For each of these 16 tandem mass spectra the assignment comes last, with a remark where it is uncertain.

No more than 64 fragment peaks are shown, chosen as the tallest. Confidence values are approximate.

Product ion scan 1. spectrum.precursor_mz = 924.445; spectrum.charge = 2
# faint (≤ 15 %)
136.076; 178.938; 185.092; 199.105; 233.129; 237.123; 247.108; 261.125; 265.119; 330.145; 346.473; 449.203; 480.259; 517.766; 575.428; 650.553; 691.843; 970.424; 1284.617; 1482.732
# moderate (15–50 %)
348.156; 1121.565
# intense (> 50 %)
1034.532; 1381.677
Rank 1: YTTTPYSPQLTDFASR
Confidence: 0.90
Alternatives: nothing close
Peak identities: immonium Y 136.076; SP internal 185.092; PY-CO internal 233.129; a2 237.123; b2-H2O 247.108; PY internal 261.125; b2 265.119; b3-H2O 348.156; b4-H2O 449.203; y4 480.259; y9^2+ 517.766; y9 1034.532; y10 1121.565; y11 1284.617; y12 1381.677; y13 1482.732

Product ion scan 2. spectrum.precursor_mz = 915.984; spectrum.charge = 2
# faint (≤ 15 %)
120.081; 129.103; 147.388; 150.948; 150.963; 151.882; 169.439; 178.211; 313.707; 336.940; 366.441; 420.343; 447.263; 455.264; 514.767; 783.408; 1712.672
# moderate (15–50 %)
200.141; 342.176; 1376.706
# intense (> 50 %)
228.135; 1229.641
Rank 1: NLNIFPTQDDLLSVNK
Confidence: 0.90
Alternatives: nothing close
Peak identities: immonium F 120.081; y1-H2O 129.103; a2 200.141; b2 228.135; b3 342.176; y4 447.263; b4 455.264; b7-NH3 783.408; y11 1229.641; y12 1376.706

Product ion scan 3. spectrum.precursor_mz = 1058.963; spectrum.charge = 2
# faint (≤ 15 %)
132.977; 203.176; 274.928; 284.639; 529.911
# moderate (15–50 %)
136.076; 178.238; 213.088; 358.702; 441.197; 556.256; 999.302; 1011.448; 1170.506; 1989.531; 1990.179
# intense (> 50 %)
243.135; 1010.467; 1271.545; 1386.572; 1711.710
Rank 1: LEYPDLDTC(+57.02)PLEDYSMR
Confidence: 0.90
Alternatives: nothing close
Peak identities: immonium Y 136.076; PD internal 213.088; b2 243.135; PDLD internal 441.197; y4 556.256; y8 1010.467; y9 1170.506; y10 1271.545; y11 1386.572

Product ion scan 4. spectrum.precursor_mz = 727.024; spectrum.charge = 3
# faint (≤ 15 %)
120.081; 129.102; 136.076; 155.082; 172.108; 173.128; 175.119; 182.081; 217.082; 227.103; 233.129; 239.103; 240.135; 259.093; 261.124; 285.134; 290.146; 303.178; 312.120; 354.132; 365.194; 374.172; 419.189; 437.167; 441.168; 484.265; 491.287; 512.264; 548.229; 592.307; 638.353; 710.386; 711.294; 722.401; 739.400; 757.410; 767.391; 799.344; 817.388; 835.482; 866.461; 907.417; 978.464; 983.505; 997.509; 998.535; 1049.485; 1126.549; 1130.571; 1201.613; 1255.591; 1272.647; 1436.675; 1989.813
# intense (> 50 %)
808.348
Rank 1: EKLDLSAPEFAAVPYEEDR
Confidence: 0.99
Alternatives: nothing close
Peak identities: immonium F 120.081; immonium Y 136.076; y1 175.119; PE internal 227.103; PY-CO internal 233.129; b2-H2O 240.135; EE internal 259.093; PY internal 261.124; y2 290.146; PEF internal 374.172; y3 419.189; y4 548.229; b11-H2O^2+ 592.307; y5 711.294; b7-H2O 739.400; b7 757.410; y6 808.348; y7 907.417; b9 983.505; y9 1049.485; b10 1130.571; b11 1201.613; b12 1272.647

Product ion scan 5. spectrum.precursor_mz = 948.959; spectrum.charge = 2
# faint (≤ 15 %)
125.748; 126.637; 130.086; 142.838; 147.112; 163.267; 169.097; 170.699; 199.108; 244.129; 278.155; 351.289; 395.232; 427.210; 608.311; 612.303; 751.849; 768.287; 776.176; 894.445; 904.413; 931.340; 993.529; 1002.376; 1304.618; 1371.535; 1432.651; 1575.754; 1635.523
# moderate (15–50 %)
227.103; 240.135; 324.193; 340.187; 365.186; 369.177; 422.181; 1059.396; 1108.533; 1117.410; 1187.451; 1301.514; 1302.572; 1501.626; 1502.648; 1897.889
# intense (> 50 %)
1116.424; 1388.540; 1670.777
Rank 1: (+42.01)-ALPAAEGHDVTNASGVSMK
Confidence: 0.99
Alternatives: nothing close
Peak identities: y1-NH3 130.086; y1 147.112; PAA internal 240.135; SGV internal 244.129; y2 278.155; b3 324.193; y3 365.186; PAAE internal 369.177; b4 395.232; y6 608.311; y15^2+ 751.849; y9 894.445; b9 904.413; y11 1108.533; y17 1670.777

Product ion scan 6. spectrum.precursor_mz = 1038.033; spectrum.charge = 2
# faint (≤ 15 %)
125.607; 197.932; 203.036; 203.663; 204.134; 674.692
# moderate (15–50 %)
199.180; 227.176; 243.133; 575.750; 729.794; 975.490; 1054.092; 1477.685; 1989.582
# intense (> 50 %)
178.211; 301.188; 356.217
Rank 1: LLELEGQGM(+15.99)LTITETEPGK
Confidence: 0.90
Alternatives: nothing close
Peak identities: a2 199.180; y2 204.134; b2 227.176; LE internal 243.133; y3 301.188; b3 356.217; y9 975.490

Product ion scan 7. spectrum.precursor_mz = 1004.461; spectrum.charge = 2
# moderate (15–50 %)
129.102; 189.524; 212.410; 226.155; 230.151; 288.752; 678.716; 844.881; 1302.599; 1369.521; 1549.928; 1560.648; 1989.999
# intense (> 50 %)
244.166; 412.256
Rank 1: FATKEEC(+57.02)EDVC(+57.02)VQPAPK
Confidence: 0.90
Alternatives: nothing close
Peak identities: y1-H2O 129.102; y2-H2O 226.155; TK internal 230.151; y2 244.166; y4 412.256; y14^2+ 844.881; y11 1302.599; b11 1369.521; y13 1560.648

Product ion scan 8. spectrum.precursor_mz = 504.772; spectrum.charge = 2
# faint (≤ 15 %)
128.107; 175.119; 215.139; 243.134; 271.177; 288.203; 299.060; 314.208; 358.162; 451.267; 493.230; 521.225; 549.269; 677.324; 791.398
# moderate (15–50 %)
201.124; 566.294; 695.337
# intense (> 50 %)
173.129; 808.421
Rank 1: SILEDYLR
Confidence: 0.99
Alternatives: nothing close
Peak identities: a2 173.129; y1 175.119; b2 201.124; LE-CO internal 215.139; LE internal 243.134; y2-NH3 271.177; y2 288.203; b3 314.208; LED internal 358.162; y3 451.267; LEDY internal 521.225; y4-NH3 549.269; y4 566.294; y5-H2O 677.324; y5 695.337; y6-NH3 791.398; y6 808.421

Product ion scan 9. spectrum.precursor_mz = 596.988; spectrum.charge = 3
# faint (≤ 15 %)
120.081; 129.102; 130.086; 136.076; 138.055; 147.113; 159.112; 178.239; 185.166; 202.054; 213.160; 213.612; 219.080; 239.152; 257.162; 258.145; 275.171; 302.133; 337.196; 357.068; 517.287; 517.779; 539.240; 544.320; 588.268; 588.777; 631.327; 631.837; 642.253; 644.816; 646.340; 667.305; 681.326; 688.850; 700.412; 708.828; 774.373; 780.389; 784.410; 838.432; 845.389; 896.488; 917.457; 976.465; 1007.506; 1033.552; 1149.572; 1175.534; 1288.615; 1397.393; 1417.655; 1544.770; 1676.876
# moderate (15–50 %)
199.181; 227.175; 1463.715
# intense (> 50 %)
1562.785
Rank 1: IIVSDLDHLHEEIQK
Confidence: 0.99
Alternatives: nothing close
Peak identities: y1-H2O 129.102; y1-NH3 130.086; y1 147.113; IV-CO internal 185.166; a2 199.181; IV internal 213.160; b2 227.175; y2-H2O 257.162; y2-NH3 258.145; y2 275.171; VSD internal 302.133; y10^2+ 631.327; y5 646.340; y11^2+ 688.850; y14^2+ 838.432; y7 896.488; y8 1033.552; y12 1463.715; y13-H2O 1544.770; y13 1562.785

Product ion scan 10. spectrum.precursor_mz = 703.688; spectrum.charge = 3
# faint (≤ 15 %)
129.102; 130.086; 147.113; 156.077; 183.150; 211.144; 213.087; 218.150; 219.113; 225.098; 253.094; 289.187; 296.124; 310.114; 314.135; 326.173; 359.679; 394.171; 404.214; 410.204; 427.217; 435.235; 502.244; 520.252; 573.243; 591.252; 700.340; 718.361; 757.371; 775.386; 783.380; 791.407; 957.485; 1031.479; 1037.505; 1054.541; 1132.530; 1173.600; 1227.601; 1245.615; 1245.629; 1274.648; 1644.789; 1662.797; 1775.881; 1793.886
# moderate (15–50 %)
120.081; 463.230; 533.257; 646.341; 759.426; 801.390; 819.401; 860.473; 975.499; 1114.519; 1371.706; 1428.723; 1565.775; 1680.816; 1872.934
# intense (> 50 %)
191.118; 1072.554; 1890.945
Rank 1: AFPINHGPTTPDTLLEDAAK with an M+1 precursor
Confidence: 0.90
Alternatives: nothing close
Peak identities: immonium F 120.081; y1-H2O 129.102; y1-NH3 130.086; y1 147.113; PI-CO internal 183.150; a2 191.118; PI internal 211.144; PD internal 213.087; y2 218.150; b2 219.113; y3 289.187; TPD-H2O internal 296.124; TPD internal 314.135; y4 404.214; PDTL internal 427.217; y5 533.257; y6 646.341; y7 759.426; y8 860.473; y9-H2O 957.485; y9 975.499; y10-H2O 1054.541; y10 1072.554; y11 1173.600; y12 1274.648; y13 1371.706; y14 1428.723; y15 1565.775; y16-NH3 1662.797; y17-NH3 1775.881

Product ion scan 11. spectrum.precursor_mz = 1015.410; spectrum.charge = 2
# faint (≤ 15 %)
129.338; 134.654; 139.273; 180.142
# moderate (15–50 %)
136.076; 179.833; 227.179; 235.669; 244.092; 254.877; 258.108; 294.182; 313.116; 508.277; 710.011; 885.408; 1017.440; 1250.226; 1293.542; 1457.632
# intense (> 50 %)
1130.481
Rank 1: DSQENYYNMDFDDVFK
Confidence: 0.90
Alternatives: nothing close
Peak identities: immonium Y 136.076; EN internal 244.092; QE internal 258.108; y2 294.182; b3-H2O 313.116; y4 508.277; y7 885.408; y9 1130.481; y10 1293.542

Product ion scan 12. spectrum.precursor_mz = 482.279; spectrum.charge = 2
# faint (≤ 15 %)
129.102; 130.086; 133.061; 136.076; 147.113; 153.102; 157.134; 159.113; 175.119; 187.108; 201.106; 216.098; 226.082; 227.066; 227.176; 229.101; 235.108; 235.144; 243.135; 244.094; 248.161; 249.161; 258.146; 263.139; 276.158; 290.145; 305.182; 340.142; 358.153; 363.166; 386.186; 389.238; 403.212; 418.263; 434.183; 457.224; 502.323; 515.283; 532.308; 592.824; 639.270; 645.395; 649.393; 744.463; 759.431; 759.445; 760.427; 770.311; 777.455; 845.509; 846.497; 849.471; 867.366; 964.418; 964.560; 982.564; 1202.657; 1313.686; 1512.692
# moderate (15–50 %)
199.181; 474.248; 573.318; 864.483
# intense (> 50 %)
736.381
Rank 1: VSQFLLEK
Confidence: 0.99
Alternatives: nothing close
Peak identities: y1-H2O 129.102; y1-NH3 130.086; y1 147.113; a2 159.113; b2 187.108; y2-H2O 258.146; y2 276.158; SQF internal 363.166; y3 389.238; y4 502.323; y5 649.393; y6-H2O 759.445; y6-NH3 760.427; y6 777.455; y7 864.483

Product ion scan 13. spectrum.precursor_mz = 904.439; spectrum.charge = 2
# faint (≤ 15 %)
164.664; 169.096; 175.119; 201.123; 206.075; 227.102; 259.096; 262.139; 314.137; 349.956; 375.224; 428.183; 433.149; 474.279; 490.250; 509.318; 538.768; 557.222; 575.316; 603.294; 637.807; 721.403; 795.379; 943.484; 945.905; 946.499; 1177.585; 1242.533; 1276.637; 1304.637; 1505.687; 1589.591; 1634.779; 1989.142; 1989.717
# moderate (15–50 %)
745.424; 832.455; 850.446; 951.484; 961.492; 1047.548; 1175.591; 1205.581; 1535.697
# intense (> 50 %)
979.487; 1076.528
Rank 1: VTDSETQTSAQWVLDK
Confidence: 0.90
Alternatives: nothing close
Peak identities: b2 201.123; y2 262.139; y3 375.224; y14-H2O^2+ 795.379; y8 946.499; y9 1047.548; y10 1175.591; y11 1276.637

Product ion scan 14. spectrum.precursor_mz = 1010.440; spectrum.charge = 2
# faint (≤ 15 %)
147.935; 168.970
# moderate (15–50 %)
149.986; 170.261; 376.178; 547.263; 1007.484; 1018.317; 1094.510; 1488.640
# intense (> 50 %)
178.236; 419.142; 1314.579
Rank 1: SSEDISSGYSSADNSASLSR
Confidence: 0.90
Alternatives: nothing close
Peak identities: b4 419.142; y10 1007.484; y11 1094.510; y13 1314.579; y15 1488.640

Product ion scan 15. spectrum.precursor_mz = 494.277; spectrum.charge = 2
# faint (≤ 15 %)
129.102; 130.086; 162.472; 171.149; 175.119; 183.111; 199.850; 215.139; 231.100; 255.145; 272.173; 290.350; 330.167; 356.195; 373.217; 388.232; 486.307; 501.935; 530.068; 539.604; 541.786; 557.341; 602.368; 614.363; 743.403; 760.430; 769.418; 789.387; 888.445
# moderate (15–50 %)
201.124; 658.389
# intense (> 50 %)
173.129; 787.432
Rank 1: TVETAITPR
Confidence: 0.99
Alternatives: nothing close
Peak identities: a2 173.129; y1 175.119; b2-H2O 183.111; b2 201.124; IT internal 215.139; ET internal 231.100; y2-NH3 255.145; y2 272.173; b3 330.167; y3-NH3 356.195; y3 373.217; y4 486.307; y5 557.341; y6 658.389; y7-H2O 769.418; y7 787.432

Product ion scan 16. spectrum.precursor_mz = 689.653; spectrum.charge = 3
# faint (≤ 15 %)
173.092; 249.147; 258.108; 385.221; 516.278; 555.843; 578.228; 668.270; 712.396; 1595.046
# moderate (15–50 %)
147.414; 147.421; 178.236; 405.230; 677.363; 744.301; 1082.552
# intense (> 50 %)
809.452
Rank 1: QNGPSEMEQEQPDVITHK
Confidence: 0.60
Alternatives: another sequence or form (0.40)
Peak identities: EQ internal 258.108; y3 385.221; y7^2+ 405.230; y6 712.396; b7 744.301; y7 809.452

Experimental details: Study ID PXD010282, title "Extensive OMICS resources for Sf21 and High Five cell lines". Species listed for the study: Spodoptera frugiperda and Trichoplusia ni. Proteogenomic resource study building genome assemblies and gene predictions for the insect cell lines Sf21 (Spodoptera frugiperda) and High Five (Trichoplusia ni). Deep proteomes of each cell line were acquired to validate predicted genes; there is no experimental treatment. Enzymatic digestion was performed using trypsin. Charge deconvolution was applied to those fragments whose charge was readable.